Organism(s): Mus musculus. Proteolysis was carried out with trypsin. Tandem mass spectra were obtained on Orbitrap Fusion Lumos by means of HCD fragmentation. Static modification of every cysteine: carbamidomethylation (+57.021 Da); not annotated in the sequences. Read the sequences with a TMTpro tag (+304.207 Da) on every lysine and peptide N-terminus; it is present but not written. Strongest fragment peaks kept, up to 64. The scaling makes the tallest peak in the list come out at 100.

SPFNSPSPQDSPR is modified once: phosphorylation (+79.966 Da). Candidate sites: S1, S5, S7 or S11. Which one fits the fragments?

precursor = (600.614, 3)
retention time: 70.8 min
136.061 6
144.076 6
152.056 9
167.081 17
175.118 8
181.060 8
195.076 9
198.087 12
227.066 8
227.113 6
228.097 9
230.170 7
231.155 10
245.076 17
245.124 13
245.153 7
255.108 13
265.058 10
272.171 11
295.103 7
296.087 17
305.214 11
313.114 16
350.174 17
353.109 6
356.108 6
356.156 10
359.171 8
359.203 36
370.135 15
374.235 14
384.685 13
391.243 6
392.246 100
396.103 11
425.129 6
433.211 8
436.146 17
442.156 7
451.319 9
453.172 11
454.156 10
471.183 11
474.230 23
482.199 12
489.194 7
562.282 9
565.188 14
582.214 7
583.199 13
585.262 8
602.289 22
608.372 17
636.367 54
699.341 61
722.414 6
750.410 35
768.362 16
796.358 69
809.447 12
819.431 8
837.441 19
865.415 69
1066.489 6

The position is S7, as in SPFNSPS(+79.97)PQDSPR. Agreement with y8++ at 482.199 and b5+ at 837.441 is found for S7 but not for S5. y3+ at 359.203, y4+ at 474.230 and y6+ at 699.341: consistent with S7, not with S11. Putting the modification on S7 matches b1+ at 392.246, b3+ at 636.367 and b4+ at 750.410; putting it on S1 does not.

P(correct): 0.99
Marked peaks: 175.118 y1+, 272.171 y2+, 359.203 y3+, 474.230 y4+, 602.289 y5+, 699.341 y6+, 350.174 y6++, 482.199 y8++, 392.246 b1+, 636.367 b3+, 750.410 b4+, 837.441 b5+, 585.262 y5-NH3+, 768.362 y7-H3PO4+, 384.685 y7-H3PO4++, 865.415 y8-H3PO4+, 433.211 y8-H3PO4++, 1066.489 y10-H3PO4+, 819.431 b5-H2O+, 608.372 a3+, 722.414 a4+, 809.447 a5+, 265.058 int. PS(+79.97), 359.171 int. PFN, 305.214 cleaved tag